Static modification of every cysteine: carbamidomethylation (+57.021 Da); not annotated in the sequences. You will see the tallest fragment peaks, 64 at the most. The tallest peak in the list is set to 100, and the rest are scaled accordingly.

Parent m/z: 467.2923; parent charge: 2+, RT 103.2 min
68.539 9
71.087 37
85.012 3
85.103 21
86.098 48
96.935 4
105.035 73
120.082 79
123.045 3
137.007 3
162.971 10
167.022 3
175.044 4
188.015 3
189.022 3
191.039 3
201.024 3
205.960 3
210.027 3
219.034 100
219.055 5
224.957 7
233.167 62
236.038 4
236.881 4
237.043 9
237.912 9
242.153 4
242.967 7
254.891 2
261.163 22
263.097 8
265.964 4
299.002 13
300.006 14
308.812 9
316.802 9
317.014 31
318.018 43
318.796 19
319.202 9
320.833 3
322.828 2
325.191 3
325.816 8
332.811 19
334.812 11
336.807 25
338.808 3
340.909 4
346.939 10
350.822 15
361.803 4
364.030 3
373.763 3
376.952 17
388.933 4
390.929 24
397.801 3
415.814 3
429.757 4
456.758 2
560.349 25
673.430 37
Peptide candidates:
* FLIGALTAK, likely
Precursor neutral mass: 932.570 Da
Assignments: y3 (319.20), y6 (560.35), y7 (673.43), b2 (261.16), a2 (233.17), imm L/I (86.10), imm F (120.08)

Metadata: Organisms in this study: Leishmania tarentolae and Trypanosoma cruzi strain CL Brener. The proteins had been digested by trypsin. The instrument used was Q Exactive.